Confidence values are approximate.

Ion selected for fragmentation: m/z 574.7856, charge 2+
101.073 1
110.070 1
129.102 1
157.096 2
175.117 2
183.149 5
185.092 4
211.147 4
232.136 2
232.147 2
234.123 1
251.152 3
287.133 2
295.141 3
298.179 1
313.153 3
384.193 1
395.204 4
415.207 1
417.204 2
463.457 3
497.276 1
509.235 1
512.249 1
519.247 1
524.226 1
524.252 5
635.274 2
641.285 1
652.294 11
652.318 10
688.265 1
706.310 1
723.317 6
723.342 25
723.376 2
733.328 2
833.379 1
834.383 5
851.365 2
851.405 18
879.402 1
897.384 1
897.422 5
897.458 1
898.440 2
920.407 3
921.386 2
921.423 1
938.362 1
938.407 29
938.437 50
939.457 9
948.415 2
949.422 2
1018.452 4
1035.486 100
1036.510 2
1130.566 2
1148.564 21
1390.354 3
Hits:
1. IPSQAQEYGR (99%)
Modifications: none | Precursor mass error: -4.8 ppm | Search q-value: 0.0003 | Protein match: Semenogelin-2 (SEMG2, Q5U7N4) | Position in protein: 392-401 | Precursor neutral mass: 1147.557 Da | Stretches of unproven order: none
Ion assignments:
1035.486: y9
938.437: y8
723.342: y6
851.405: y7
652.294: y5
183.149: a2
524.252: y4
834.383: y7-NH3
395.204: y3
185.092: int. PS
211.147: b2
1018.452: y9-NH3
295.141: int. PSQ-H2O
313.153: int. PSQ
920.407: y8-H2O
157.096: int. PS-CO
635.274: y5-NH3
232.136: y2
417.204: y7-H2O 2+
175.117: y1
298.179: b3
509.235: y9-H2O 2+
497.276: b5
512.249: int. PSQAQ
833.379: y7-H2O
706.310: y6-NH3
921.423: y8-NH3

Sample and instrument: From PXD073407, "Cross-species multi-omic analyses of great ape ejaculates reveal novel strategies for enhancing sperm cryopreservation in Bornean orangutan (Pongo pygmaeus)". The study's record names Pan troglodytes and Pongo pygmaeus. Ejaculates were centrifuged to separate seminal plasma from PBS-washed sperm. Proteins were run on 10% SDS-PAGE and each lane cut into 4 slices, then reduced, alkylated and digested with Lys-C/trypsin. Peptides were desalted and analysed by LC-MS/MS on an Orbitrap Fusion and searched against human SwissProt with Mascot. The sample: material: seminal plasma. enzyme=trypsin. Measured on Orbitrap Fusion.